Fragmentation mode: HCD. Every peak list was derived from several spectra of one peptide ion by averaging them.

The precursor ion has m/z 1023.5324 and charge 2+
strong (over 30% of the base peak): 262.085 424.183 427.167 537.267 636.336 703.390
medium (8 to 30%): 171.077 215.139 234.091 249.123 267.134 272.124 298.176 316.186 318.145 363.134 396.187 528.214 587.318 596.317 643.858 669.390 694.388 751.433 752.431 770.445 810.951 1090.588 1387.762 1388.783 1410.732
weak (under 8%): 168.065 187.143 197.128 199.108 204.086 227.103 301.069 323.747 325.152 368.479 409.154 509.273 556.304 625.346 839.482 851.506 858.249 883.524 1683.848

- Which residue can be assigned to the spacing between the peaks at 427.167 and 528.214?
  The spacing comes out at 101.047. That corresponds to threonine (T), residue mass 101.048.

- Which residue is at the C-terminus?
  Phenylalanine (F).

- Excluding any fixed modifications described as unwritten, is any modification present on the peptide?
  Yes, it is modified: cyclisation to pyroglutamate on E1 and carbamidomethylation on C17.

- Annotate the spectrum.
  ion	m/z
y2 +TF	267.134
y3 +C[Carbamidomethyl]	427.167
y4 +T	528.214
y12	1410.732
b5	424.183
b6 +L	537.267
b7 +V	636.336
b11	1090.588
b14^2 +TLT	703.390
y2-H2O	249.123
y3-H2O	409.154
b12-H2O^2	587.318
b13-H2O^2	643.858
b14-H2O	1387.762
b14-H2O^2	694.388
a2	171.077
a5	396.187
a6	509.273
internal TL-CO	187.143
internal TL-H2O	197.128
internal PT	199.108
internal TL	215.139
internal TC[Carbamidomethyl]-CO	234.091
internal TC[Carbamidomethyl]	262.085
internal TLT-H2O	298.176
internal TLT	316.186
internal TC[Carbamidomethyl]T	363.134
b14-H2O iso1	1388.783

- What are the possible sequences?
  E[Glu->pyro-Glu]SGPALVKPTQTLTLTC[Carbamidomethyl]TF
Confidence: 99%

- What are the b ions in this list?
  b5, b6, b7, b11 and b14.